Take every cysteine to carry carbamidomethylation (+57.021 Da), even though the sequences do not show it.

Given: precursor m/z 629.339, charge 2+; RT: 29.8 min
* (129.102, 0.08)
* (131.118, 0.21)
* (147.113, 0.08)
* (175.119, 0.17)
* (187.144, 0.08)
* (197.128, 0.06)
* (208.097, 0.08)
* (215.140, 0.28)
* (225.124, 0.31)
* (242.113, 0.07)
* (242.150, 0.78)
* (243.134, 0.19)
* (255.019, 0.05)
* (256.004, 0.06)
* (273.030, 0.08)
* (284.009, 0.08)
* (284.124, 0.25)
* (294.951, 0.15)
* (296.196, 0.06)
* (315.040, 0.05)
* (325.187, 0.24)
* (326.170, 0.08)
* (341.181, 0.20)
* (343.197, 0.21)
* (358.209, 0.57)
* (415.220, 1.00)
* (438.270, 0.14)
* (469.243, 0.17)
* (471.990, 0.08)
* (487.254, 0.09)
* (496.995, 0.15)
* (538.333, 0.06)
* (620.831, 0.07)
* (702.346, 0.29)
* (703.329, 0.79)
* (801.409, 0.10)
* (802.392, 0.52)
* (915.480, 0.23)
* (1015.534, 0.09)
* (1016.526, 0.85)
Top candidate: LQTLVSEQ(+0.98)PNK - 99%
PTMs: deamidation on Q8
Molecular formula: C54H92N14O20
Matched intensity: 63%
Bonds covered: 7 of 10
Peak assignments: 147.113: y1, 358.209: y3, 487.254: y4, 703.329: y6, 802.392: y7, 915.480: y8, 1016.526: y9, 242.150: b2, 343.197: b3, 129.102: y1-H2O, 341.181: y3-NH3, 469.243: y4-H2O, 225.124: b2-NH3, 325.187: b3-H2O, 326.170: b3-NH3, 438.270: b4-H2O, 187.144: TL-CO internal, 197.128: TL-H2O internal, 215.140: TL internal

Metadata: In terms of species, the sample is from Homo sapiens. For digestion, trypsin was used. Fragment ions were generated by HCD.